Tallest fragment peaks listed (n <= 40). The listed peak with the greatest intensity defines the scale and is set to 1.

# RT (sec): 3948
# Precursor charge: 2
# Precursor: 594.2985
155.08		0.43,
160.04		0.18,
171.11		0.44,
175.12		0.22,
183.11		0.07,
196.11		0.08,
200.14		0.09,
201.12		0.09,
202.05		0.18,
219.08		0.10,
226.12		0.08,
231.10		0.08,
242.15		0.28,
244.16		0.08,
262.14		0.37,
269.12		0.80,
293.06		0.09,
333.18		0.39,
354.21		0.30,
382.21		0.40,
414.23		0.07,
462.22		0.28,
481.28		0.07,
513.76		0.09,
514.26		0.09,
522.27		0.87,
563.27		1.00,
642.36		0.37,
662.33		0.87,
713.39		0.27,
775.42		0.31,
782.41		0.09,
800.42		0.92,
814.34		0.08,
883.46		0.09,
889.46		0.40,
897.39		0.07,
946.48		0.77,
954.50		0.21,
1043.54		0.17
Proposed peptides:
1) GSPGNLVTEADK (99%)
Mods: none | Theoretical neutral mass: 1186.5830 Da | Precursor error: -0.4 ppm
Peak identities:
155.08,internal PG
183.11,internal VT-18
201.12,internal VT
231.10,internal TE
262.14,y2
269.12,internal PGN
333.18,y3
382.21,internal PGNL
462.22,y4
481.28,internal PGNLV
513.76,y10-17^2+
514.26,y10-17^2+ M+1
522.27,y10^2+
563.27,y5
662.33,y6
775.42,y7
889.46,y8
946.48,y9
1043.54,y10

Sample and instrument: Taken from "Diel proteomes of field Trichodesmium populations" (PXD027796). Sample details: organism: Trichodesmium; material: colonies of mixed morphology; setting: open ocean surface, subtropical Atlantic; extract: SDS protein extract, tryptic digest. Enzyme: trypsin. Instrument for these spectra: Q Exactive HF.